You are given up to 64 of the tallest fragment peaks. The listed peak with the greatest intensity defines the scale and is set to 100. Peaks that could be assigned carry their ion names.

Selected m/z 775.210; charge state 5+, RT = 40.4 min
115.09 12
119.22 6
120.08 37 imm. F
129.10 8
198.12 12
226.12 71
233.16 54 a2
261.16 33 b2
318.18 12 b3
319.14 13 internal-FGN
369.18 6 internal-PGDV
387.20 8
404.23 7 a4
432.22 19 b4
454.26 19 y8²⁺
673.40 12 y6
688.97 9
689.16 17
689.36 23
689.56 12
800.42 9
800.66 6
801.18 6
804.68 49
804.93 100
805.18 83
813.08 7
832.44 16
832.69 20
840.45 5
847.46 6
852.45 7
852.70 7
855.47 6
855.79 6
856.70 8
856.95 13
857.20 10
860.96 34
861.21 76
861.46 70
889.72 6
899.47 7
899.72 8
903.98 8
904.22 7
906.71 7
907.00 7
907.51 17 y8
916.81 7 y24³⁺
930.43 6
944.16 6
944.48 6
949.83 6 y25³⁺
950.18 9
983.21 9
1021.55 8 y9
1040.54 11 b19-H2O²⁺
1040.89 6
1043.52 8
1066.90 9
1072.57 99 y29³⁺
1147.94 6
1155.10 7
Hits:
1. IFGNPQPGDVVALKDFKDRFLGSAMFNPHSQIVAR, probability 0.90
Mods: none
Calculated mass: 3870.9992 Da
Share of listed intensity explained: 30%
Backbone bonds with an ion: 9 of 34
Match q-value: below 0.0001
From protein: Putative SAM-dependent methyltransferase (Amuc_1821, B2UN28)
Measured neutral mass: 3871.014 Da
Order not shown by the fragments: I1-F2, P5-Q6, P7-V10, A12-F26, P28-H29, S30-R35

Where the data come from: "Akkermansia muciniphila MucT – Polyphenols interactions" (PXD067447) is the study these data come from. organism=Akkermansia muciniphila ATCC BAA-835. Experimental condition: strain: MucT (ATCC BAA-835); material: cells; medium: basal medium; treatment: vehicle control; time: 12 h. The proteins were cleaved with trypsin. Peptides were fragmented with HCD and the spectra were recorded on Orbitrap Exploris 480.